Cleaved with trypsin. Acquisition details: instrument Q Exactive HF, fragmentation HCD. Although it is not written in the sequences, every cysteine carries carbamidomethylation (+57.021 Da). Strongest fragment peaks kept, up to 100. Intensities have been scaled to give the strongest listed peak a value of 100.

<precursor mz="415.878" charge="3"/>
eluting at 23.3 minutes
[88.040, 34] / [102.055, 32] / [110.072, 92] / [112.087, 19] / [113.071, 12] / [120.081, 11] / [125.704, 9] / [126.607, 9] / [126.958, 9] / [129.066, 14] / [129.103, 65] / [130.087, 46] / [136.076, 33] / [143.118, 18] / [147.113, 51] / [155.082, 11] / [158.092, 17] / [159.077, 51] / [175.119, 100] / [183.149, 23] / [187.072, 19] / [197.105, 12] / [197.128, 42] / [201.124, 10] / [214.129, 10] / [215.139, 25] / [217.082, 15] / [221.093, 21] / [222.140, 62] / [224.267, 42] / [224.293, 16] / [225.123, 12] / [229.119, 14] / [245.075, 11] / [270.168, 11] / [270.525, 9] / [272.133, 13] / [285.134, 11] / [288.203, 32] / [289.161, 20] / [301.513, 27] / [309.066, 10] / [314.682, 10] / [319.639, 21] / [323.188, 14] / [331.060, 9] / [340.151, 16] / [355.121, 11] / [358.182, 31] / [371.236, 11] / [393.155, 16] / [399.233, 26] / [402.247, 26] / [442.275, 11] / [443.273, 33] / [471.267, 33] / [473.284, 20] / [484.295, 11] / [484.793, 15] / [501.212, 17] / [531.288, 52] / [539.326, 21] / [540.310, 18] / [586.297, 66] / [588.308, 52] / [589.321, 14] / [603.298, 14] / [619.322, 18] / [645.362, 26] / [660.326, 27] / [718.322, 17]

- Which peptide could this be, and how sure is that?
  * GRSGLDEDQLR, probability 99%

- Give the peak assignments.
    88.040 Imm-D
  102.055 Imm-E
  112.087 Imm-R-17
  158.092 y1-17
  175.119 y1
  197.105 b2-17
  214.129 b2
  285.134 b6-17(2+)
  288.203 y2
  358.182 b4
  399.233 y3-17
  443.273 a5
  471.267 b5
  531.288 y4
  586.297 b6
  660.326 y5

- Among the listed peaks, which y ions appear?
  y1, y2, y4 and y5.

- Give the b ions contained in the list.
  b2, b4, b5 and b6.

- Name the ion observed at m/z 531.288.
  At m/z 531.288: y4, corresponding to the last 4 residues (DQLR), charge 1+.